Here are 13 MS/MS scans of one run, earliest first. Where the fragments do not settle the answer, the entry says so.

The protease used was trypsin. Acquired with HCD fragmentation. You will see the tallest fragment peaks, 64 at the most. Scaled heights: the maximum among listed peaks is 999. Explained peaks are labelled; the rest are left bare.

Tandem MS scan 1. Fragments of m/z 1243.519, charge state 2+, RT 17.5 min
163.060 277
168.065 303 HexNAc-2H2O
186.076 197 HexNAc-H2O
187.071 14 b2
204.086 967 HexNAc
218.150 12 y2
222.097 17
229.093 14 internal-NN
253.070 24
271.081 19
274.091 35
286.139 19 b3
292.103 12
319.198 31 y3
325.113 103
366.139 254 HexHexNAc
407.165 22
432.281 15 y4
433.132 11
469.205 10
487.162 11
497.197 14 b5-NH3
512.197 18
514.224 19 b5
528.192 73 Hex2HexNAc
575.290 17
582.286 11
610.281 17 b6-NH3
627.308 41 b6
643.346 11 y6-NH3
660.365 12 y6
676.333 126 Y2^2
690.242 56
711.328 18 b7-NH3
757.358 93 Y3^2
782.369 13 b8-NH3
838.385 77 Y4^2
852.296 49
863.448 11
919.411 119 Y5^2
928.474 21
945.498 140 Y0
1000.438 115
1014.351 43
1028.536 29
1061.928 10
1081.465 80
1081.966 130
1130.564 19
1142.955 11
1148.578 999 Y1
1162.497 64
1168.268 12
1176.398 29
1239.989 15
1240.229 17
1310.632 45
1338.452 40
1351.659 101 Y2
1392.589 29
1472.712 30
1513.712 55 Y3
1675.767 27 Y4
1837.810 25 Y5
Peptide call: DAVNNITAK, glycosylated (about 1541 Da of glycan, composition uncertain) (prob. 90%)

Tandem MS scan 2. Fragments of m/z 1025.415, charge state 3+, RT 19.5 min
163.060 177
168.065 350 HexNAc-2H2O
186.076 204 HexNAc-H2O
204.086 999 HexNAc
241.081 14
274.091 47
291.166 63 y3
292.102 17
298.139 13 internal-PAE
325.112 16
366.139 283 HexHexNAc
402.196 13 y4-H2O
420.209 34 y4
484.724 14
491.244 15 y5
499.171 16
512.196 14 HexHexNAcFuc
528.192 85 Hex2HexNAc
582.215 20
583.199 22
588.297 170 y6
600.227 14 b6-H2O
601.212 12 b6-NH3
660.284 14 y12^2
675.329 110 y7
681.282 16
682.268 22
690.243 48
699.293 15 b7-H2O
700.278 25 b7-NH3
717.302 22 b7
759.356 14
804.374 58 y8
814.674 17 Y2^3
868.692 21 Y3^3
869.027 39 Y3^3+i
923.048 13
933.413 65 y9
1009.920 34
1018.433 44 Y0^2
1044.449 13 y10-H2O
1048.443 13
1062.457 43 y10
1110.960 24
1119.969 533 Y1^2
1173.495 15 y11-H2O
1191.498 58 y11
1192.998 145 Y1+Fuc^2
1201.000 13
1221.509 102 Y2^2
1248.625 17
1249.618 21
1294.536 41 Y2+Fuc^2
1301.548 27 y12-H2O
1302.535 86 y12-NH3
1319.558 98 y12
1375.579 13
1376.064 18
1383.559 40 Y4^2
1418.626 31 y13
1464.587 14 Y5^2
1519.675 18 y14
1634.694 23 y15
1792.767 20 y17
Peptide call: ENGTDTVQEEEESPAEGSK carrying about 1038 Da of N-glycan of unsettled composition (prob. 90%)

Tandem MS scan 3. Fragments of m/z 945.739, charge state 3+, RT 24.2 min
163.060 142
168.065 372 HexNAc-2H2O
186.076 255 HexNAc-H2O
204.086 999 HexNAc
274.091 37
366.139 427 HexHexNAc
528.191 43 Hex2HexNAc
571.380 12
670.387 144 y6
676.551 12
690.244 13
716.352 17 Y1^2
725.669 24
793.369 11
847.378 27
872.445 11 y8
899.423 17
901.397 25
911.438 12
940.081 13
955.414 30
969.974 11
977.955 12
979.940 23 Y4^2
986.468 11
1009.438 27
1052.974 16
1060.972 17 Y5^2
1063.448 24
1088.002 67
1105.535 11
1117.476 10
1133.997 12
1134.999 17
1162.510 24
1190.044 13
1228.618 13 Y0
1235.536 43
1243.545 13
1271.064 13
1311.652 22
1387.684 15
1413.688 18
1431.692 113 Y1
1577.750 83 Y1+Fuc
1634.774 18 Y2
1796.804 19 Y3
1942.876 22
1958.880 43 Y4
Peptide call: EN(+1606.59)ISDPTSPLR (prob. 90%)
Mods: an N-glycan of composition HexNAc4Hex4Fuc1 on N2

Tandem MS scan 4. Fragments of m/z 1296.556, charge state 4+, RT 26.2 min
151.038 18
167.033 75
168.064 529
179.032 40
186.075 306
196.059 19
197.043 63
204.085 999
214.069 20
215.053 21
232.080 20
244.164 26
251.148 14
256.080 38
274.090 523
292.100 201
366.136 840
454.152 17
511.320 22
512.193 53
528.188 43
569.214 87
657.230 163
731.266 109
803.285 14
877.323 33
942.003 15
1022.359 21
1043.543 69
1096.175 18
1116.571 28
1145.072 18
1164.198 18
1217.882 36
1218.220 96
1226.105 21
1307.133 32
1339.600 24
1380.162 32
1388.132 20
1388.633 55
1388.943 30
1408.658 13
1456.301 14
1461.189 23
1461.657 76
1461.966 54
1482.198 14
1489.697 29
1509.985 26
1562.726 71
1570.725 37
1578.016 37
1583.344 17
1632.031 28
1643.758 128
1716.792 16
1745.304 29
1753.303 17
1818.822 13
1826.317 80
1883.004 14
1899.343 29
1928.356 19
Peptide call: unidentified

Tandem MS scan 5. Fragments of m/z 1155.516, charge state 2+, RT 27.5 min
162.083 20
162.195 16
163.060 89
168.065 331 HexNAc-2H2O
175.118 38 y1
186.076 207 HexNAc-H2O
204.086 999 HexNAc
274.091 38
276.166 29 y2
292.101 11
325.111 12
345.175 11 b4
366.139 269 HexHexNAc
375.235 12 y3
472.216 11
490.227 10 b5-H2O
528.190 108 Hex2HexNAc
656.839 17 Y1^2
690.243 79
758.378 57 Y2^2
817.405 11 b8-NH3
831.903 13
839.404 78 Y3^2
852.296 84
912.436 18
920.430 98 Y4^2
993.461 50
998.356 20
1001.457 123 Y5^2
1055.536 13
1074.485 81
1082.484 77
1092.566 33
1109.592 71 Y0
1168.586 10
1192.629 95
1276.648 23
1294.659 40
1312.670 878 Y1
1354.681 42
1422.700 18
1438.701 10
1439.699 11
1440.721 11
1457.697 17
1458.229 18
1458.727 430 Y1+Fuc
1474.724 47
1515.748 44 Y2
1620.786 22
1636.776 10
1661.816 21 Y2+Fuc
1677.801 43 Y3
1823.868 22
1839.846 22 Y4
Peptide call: GSLSYLNVTR plus an N-glycan near 1200 Da; its composition is open (prob. 90%)

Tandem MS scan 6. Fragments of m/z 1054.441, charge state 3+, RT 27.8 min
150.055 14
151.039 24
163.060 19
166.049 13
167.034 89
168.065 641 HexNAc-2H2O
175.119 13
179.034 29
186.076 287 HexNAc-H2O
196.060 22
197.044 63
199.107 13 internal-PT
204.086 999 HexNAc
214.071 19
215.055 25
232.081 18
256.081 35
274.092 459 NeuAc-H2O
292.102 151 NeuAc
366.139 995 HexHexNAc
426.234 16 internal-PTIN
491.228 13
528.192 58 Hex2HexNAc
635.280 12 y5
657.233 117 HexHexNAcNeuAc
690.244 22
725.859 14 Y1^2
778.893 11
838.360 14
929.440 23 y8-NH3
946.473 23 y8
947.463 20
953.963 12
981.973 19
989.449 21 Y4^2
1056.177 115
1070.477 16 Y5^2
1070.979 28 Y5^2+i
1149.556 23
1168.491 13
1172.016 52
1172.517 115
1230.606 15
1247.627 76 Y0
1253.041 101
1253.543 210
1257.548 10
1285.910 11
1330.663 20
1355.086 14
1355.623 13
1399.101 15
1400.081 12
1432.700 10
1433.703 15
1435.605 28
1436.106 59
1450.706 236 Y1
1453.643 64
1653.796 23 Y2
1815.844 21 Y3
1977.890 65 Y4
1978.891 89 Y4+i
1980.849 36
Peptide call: TSIPTINMEN(+1913.68)K (prob. 90%)
Mods: an N-glycan of composition HexNAc4Hex5NeuAc1 on N10

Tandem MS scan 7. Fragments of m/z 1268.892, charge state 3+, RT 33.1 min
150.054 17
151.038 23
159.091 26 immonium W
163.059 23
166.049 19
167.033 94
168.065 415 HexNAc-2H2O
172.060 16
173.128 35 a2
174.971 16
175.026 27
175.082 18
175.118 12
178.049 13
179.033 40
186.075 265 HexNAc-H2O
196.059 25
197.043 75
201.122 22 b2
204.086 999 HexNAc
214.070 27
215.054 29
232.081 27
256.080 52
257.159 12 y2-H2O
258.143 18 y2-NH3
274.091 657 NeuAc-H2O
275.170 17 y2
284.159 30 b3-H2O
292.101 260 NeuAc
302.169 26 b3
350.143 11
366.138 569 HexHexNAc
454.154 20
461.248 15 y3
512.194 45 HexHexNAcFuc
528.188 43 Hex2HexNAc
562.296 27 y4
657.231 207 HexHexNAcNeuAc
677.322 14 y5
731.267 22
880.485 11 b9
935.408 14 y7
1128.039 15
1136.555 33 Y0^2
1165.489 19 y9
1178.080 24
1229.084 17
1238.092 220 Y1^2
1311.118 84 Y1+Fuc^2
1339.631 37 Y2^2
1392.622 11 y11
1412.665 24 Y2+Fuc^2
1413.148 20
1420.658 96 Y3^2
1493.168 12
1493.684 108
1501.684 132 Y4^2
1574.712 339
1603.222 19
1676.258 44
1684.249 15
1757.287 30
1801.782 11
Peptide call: SITVTLGAHN(+1532.55)ITEEEDTWQK (prob. 90%)
Mods: an N-glycan of composition HexNAc3Hex3Fuc1NeuAc1 on N10

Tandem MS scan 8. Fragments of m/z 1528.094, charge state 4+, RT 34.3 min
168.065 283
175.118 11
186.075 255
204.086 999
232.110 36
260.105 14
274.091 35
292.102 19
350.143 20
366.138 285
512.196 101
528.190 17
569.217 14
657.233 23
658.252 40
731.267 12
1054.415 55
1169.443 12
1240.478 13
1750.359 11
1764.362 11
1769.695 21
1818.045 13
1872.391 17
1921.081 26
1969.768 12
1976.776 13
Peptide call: unknown

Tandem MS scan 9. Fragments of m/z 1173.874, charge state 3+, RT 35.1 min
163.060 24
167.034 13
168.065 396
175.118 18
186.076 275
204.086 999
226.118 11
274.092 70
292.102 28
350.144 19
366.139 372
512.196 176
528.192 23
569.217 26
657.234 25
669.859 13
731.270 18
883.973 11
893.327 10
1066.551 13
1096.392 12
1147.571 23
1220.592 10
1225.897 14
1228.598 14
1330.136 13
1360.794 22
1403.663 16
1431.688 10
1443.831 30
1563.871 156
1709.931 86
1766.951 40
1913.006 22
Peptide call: unidentified

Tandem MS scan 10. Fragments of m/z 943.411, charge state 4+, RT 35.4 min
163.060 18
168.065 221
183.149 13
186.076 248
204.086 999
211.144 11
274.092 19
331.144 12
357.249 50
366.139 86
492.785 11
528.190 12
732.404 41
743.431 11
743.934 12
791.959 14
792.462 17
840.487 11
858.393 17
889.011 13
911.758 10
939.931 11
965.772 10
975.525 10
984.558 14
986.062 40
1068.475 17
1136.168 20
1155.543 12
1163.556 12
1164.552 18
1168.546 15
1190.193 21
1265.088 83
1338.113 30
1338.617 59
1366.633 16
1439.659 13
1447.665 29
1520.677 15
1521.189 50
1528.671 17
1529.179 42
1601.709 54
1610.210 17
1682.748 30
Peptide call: unknown

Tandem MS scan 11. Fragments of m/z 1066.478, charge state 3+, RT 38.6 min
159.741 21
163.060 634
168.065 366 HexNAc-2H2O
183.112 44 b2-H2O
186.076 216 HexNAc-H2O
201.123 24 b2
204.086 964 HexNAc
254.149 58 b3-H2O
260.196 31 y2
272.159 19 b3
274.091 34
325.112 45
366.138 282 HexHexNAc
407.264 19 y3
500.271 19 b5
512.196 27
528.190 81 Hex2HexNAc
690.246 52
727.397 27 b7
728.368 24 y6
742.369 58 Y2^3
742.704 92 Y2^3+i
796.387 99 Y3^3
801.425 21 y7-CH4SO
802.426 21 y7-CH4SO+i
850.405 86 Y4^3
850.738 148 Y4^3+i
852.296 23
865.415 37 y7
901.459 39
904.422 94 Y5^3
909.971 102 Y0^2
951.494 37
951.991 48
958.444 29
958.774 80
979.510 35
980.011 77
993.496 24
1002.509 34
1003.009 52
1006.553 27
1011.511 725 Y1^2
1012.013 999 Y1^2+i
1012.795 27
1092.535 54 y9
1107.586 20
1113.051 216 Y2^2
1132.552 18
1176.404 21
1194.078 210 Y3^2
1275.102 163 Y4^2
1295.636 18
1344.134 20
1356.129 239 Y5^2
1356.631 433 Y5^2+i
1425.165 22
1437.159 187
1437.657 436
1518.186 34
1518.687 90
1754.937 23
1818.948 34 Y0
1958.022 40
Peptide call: LSALDNLLNHSSM(+15.99)FLK with an N-glycan of about 1378 Da, composition not settled (prob. 90%)

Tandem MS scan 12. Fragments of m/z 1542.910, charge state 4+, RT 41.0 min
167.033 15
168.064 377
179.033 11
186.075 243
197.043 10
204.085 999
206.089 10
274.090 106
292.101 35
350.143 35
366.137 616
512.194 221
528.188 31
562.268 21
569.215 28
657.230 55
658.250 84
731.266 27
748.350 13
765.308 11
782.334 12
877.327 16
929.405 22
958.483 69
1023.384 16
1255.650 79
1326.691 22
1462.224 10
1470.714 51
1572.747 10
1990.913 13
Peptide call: no confident match

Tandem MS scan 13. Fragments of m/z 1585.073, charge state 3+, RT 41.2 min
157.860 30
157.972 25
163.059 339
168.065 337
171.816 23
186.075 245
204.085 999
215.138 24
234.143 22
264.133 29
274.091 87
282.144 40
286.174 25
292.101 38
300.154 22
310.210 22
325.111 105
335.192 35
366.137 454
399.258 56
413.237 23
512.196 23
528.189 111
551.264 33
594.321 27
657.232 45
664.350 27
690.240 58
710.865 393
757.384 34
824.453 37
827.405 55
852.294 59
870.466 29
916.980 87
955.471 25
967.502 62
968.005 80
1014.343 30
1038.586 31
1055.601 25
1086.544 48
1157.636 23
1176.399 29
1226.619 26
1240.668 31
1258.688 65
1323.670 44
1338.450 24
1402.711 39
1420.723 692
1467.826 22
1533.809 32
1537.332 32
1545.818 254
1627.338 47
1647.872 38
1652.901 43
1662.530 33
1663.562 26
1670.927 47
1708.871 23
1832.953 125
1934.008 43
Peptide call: no reliable match